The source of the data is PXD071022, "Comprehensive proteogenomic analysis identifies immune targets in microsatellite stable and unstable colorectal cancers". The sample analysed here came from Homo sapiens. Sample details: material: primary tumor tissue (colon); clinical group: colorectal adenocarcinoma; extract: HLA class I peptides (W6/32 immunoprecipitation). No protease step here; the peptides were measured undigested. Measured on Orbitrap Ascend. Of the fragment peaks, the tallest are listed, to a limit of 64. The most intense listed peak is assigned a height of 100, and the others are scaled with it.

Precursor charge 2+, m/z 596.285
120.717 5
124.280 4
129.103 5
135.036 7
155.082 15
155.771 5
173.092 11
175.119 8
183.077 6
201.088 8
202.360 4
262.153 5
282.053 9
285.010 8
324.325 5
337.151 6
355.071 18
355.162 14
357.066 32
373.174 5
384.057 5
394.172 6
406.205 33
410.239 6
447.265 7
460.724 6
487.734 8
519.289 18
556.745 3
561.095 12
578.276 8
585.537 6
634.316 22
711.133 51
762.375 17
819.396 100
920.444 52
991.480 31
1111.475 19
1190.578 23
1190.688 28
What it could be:
1. EAATGQDLGSSR | 99%
PTMs: none
Theoretical neutral mass: 1190.5527 Da
Annotation: {"175.119": "y1", "262.153": "y2", "406.205": "y4", "519.289": "y5", "634.316": "y6", "762.375": "y7", "819.396": "y8", "920.444": "y9", "460.724": "y9^2", "991.480": "y10", "201.088": "b2", "373.174": "b4", "487.734": "y10-NH3^2", "183.077": "b2-H2O", "355.162": "b4-H2O", "173.092": "a2"}